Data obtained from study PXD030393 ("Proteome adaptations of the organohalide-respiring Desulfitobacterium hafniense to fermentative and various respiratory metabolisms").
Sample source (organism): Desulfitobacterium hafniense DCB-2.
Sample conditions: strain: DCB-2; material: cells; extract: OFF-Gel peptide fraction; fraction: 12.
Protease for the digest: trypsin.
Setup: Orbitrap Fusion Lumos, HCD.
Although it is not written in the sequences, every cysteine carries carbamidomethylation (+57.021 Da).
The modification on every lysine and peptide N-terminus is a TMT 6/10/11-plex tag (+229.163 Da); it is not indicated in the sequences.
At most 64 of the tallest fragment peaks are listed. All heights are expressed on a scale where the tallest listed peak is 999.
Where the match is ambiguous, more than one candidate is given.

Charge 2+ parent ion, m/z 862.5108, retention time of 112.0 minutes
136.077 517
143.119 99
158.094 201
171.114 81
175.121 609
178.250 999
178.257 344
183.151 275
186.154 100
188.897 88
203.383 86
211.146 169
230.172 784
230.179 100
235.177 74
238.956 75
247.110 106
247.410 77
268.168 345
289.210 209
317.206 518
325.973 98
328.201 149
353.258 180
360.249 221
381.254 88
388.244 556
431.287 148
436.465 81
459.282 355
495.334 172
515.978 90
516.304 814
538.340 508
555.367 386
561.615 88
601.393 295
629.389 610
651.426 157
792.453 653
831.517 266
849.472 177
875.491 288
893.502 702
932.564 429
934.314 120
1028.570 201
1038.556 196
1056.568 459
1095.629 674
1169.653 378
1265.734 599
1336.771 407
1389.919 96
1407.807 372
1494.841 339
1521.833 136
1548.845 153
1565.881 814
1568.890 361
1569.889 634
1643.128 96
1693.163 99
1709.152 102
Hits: {"SAAGIYTYLPLGLR": 0.99}
PTMs: only the fixed ones
Formula: C78[13C]4H131N18[15N]O21
Theoretical neutral mass: 1722.9871 Da
Mass error: +11.5 ppm
Intensity explained: 70%
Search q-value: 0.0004
Residues whose order the peaks leave open: P10-L13
Interpreted peaks: {"y1": 175.12, "y5": 555.37, "y7": 831.52, "y8": 932.56, "y9": 1095.63, "y11": 1265.73, "y12": 1336.77, "y13": 1407.81, "b1": 317.21, "b2": 388.24, "b3": 459.28, "b4": 516.30, "b5": 629.39, "b6": 792.45, "b7": 893.50, "b8": 1056.57, "b9": 1169.65, "y1-NH3": 158.09, "y3-NH3": 328.20, "y5-NH3": 538.34, "y6-NH3": 651.43, "b7-H2O": 875.49, "b8-H2O": 1038.56, "a1": 289.21, "a2": 360.25, "a3": 431.29, "a5": 601.39, "a8": 1028.57, "GI-CO internal": 143.12, "GI internal": 171.11, "LP-CO internal": 183.15, "LP internal": 211.15, "PLG internal": 268.17, "LPLG internal": 381.25, "Y immonium": 136.08, "whole tag": 230.17}